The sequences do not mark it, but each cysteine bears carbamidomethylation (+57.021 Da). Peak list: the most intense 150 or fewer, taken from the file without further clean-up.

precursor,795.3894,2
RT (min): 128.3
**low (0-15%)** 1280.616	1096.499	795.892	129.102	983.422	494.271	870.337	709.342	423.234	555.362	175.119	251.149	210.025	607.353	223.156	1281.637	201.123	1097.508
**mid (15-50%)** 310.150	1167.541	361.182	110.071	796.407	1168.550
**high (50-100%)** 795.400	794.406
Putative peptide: TAHIALLCYADGER (confident)
Molecular formula: C68H108N20O22S
Precursor mass error: -1.6 ppm
Bonds covered: 8 of 13
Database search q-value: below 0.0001
Source protein: Large ribosomal subunit protein uL2 (rplB, Q88QN2)
Taxon: Pseudomonas putida
Order not fixed by the main ion series: T1-A2, C8-D11, G12-E13
Peak labels:
y1 175.119
y3 361.182
y7 870.337
y8 983.422
y9 1096.499
y10 1167.541
y11 1280.616
y12^2+ 709.342
b3 310.150
b4 423.234
b5 494.271
b6 607.353
int HI-28 223.156
int HI 251.149
immonium H 110.071
y9 isotope 1097.508
y10 isotope 1168.550

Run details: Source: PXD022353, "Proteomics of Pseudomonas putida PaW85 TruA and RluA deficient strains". The sample analysed here came from Pseudomonas putida KT2440. Conditions of this sample: strain: PaW85 (KT2440 isogenic); material: whole cells; genotype: wild type; medium: M9 glucose + casamino acids; time: mid-log phase. The protease here was trypsin. The measurements were made on LTQ Orbitrap XL.